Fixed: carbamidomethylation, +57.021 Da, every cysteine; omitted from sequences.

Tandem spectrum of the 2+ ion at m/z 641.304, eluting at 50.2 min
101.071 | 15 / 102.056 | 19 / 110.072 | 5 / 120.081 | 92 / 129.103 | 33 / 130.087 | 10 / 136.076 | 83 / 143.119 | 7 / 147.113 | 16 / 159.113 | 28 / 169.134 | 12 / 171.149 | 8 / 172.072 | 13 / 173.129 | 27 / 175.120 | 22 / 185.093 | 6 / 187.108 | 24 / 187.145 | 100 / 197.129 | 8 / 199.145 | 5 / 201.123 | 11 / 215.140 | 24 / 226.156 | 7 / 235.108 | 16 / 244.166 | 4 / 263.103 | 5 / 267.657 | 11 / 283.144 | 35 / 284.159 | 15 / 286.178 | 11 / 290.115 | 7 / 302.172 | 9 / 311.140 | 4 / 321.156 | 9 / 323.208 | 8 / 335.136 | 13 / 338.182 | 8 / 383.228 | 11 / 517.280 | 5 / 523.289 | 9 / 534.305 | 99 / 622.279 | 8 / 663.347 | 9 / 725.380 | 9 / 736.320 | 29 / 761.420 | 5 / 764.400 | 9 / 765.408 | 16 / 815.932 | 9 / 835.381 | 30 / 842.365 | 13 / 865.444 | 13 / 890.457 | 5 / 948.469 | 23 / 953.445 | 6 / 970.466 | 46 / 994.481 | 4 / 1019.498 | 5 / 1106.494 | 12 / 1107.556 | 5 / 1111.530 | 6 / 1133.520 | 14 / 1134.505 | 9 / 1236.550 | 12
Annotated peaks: 102.056 (imm E) | 120.081 (imm F) | 175.120 (y1) | 235.108 (a2) | 263.103 (b2) | 761.420 (y7) | 890.457 (y8) | 1019.498 (y9)
Top candidate: DFEESTIDGIR
Reliability: 0.90
Modified residues: none
Matched intensity: 15%
Bonds covered: 4 of 10
From protein: Uncharacterized protein (TPHV1_10076, A0A0B7GPN0)
Location: 55-65
Precursor neutral mass: 1280.593 Da
Order not shown by the fragments: D1-F2, S5-I10
Another precursor seems to contribute: TLSVVVDNTPPKAEIETTEPVYR, 4+, precursor 640.34. Ions: 215.140 (b2) | 302.172 (b3) | 338.182 (y2) | 534.305 (y4) | 663.347 (y5) | 865.444 (y7) | 994.481 (y8)

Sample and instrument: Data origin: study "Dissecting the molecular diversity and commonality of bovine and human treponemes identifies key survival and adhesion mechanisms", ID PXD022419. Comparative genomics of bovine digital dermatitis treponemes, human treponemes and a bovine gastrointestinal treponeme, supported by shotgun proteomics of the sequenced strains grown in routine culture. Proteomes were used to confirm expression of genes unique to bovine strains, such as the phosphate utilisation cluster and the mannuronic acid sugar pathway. Sample conditions: material: cell pellet. The digest was prepared with trypsin. Instrument: Q Exactive.